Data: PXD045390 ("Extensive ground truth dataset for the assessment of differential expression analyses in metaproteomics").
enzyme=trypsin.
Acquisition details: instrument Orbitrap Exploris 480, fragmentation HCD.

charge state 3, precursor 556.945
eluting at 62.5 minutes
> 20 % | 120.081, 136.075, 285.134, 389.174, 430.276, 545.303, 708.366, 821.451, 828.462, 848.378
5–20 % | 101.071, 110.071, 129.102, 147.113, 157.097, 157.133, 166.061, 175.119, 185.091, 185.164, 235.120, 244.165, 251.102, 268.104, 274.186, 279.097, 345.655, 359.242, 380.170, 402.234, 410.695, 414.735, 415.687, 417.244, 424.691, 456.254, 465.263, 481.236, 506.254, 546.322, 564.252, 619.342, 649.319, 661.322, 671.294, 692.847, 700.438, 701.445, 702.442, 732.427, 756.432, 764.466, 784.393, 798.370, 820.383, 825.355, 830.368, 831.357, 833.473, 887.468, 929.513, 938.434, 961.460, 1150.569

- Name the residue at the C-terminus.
  Arginine, i.e. R.

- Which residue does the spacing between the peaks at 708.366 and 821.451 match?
  Gap of 113.085 observed, consistent with residue mass 113.084 for leucine or isoleucine (L/I).

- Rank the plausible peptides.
  FHPHGNSAIYDALAR 99%

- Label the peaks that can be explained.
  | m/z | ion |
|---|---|
| 110.071 | H immonium |
| 120.081 | F immonium |
| 136.075 | Y immonium |
| 175.119 | y1 |
| 235.120 | internal-HP |
| 251.102 | internal-YD-CO |
| 279.097 | internal-YD |
| 285.134 | b2 |
| 345.655 | b6++ |
| 359.242 | y3 |
| 380.170 | b7-H2O++ |
| 389.174 | b7++ |
| 415.687 | b8-H2O++ |
| 424.691 | b8++ |
| 430.276 | y4 |
| 481.236 | b9++ |
| 545.303 | y5 |
| 564.252 | internal-PHGNSA |
| 692.847 | y13++ |
| 708.366 | y6 |
| 820.383 | a8 |
| 821.451 | y7 |
| 830.368 | b8-H2O |
| 831.357 | b8-NH3 |
| 848.378 | b8 |
| 961.460 | b9 |
Apparently also in the isolation window: M(+15.99)LSHGEPGLIINTGSK [z=3] - y1 147.113, y5 506.254, y6 619.342, y7 732.427, b8 825.355, b9 938.434